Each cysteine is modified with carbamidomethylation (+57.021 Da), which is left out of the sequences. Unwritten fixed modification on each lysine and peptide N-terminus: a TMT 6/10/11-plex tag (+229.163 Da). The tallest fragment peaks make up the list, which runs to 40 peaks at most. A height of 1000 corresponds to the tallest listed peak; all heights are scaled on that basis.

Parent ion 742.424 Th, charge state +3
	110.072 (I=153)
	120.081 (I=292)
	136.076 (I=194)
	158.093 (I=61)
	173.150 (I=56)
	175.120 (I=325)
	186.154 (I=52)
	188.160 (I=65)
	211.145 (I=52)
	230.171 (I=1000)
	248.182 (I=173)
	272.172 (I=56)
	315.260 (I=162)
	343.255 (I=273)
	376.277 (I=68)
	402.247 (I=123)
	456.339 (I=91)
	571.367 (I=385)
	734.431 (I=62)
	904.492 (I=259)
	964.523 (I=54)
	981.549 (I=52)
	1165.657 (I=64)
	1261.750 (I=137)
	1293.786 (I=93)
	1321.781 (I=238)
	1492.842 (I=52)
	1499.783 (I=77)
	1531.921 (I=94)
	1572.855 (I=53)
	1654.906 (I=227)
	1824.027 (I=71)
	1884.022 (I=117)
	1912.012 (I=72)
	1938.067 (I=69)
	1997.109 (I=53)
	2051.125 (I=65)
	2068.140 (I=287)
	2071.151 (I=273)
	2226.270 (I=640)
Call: LLDYTEKPLYENLR (confident, 99%)
Modified residues: only the fixed ones
Monoisotopic mass: 2224.2509 Da
Explained intensity: 59%
Backbone bonds with an ion: 10 of 13
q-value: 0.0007
From protein: Serine/threonine-protein kinase VRK1 (VRK1, Q99986)
Order not shown by the fragments: T5-E6, P8-L9, Y10-E11
Peak assignments:
- 175.120: y1+
- 402.247: y3+
- 904.492: y7+
- 1261.750: y8+
- 1654.906: y11+
- 343.255: b1+
- 456.339: b2+
- 571.367: b3+
- 734.431: b4+
- 964.523: b6+
- 1321.781: b7+
- 1531.921: b9+
- 1824.027: b11+
- 1938.067: b12+
- 158.093: y1-NH3+
- 315.260: a1+
- 1293.786: a7+
- 211.145: int PL
- 136.076: imm Y
- 230.171: intact tag

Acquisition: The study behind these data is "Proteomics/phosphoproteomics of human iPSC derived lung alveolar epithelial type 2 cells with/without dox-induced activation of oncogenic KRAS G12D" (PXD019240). organism=Homo sapiens. Sample conditions: strain: iPSC line with NKX2-1 GFP and SFTPC tdTomato reporters; material: iPSC-derived alveolar epithelial type 2 cells; genotype: doxycycline-inducible KRAS G12D in AAVS1; extract: whole proteome; tmt mix: doxycycline vs vehicle. The enzyme used for digestion was trypsin. Run on Q Exactive HF-X. Fragment m/z values are singly charged equivalents where a charge could be assigned, and as recorded otherwise.